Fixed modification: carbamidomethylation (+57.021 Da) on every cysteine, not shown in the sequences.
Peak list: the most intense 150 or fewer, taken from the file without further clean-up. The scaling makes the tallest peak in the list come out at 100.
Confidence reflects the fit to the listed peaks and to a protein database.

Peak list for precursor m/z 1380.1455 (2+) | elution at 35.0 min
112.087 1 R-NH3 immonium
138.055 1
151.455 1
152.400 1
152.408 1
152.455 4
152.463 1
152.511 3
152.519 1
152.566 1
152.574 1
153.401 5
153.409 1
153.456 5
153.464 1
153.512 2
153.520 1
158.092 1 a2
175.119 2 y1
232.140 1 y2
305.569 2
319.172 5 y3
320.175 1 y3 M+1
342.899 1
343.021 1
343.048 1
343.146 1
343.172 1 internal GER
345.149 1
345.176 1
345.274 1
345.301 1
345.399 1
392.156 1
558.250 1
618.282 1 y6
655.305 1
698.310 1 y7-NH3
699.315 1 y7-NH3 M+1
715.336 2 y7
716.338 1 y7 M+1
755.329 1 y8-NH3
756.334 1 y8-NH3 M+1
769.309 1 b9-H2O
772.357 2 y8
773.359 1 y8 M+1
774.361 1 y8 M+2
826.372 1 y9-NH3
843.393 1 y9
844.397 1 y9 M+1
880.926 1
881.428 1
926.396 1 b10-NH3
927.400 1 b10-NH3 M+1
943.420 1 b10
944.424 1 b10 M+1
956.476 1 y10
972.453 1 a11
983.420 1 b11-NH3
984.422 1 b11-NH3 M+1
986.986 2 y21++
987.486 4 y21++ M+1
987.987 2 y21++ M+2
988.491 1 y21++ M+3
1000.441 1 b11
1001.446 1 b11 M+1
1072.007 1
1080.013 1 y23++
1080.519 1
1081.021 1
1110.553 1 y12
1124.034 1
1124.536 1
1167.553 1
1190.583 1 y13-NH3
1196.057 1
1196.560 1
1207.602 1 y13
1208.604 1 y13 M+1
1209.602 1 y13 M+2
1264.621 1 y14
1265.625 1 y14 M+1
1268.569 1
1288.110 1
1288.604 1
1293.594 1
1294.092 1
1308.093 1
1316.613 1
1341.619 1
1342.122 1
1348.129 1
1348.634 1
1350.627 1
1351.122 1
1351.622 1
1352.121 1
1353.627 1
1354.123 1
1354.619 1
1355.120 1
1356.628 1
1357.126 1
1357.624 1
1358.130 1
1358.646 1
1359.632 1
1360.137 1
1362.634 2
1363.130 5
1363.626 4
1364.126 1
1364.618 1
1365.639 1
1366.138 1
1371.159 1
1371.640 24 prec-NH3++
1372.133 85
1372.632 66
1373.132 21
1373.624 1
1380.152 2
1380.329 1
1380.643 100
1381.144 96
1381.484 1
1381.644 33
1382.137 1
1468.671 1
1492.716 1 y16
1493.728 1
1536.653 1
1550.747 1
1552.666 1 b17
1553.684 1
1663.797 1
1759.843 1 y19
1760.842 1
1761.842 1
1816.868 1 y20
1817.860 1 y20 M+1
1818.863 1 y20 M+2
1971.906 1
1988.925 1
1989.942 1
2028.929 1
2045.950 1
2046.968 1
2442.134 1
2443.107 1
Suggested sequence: QGPSGSSGERGPP[Oxidation]GPMGPPGLAGPP[Oxidation]GESGR
Assignment confidence: very low
Competing matches: none close
Observed mass: 2758.276 Da

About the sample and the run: The specimen is from Mus musculus. The sample: treatment: pulsed SILAC heavy lysine diet. Proteins were digested with trypsin. The data were collected using HCD fragmentation.